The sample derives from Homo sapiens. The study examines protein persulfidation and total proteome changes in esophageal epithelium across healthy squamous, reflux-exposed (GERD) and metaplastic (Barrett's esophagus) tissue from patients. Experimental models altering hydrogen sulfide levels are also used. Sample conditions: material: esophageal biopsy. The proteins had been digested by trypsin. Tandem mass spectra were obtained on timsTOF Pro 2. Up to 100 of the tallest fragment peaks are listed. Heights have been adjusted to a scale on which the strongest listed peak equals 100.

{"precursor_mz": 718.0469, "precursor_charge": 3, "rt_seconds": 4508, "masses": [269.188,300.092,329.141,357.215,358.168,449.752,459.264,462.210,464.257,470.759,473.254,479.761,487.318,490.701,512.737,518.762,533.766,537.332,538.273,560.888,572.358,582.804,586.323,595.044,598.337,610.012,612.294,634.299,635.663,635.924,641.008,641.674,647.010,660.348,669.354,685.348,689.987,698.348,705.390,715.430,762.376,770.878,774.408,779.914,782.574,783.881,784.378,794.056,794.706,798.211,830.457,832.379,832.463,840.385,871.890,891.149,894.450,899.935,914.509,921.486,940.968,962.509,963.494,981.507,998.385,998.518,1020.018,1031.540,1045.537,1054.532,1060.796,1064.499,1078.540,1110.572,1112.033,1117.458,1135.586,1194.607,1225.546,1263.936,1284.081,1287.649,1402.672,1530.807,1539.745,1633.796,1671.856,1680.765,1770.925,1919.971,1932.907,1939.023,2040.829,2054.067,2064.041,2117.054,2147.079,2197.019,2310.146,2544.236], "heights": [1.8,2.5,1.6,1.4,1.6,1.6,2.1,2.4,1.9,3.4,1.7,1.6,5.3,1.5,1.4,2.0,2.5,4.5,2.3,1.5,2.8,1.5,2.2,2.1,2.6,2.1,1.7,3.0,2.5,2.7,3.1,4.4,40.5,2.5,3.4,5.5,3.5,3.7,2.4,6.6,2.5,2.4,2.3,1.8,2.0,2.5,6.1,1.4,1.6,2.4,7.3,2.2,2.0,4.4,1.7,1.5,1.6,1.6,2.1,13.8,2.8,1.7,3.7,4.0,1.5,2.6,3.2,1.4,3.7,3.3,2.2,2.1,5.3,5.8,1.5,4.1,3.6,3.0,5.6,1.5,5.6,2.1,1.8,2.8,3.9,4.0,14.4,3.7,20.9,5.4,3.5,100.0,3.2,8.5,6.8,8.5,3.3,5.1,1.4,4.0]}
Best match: VNPAVIRN[+0.9840]NQSQDLDNLIK - moderate, 75%; alternatively VNPAVIRNN[+0.9840]QSQDLDNLIK - very low, 20%
The doubt is over which residue is modified.
Protein: Sciellin (SCEL, O95171)
Residues: 514-532
Organism: Homo sapiens
Neutral mass: 2151.119 Da
Fragment annotation for the first candidate:
- 470.76: y8-H2O(2+)
- 479.76: y8(2+)
- 487.32: y4
- 647.01: y17(3+)
- 715.43: y6
- 770.88: y13-H2O(2+)
- 830.46: y7
- 921.49: y16(2+)
- 962.51: b9-NH3
- 1045.54: y9
- 1194.61: b11
- 1287.65: y11
- 1402.67: y12
- 1671.86: y14
- 1770.93: y15
- 1939.02: y17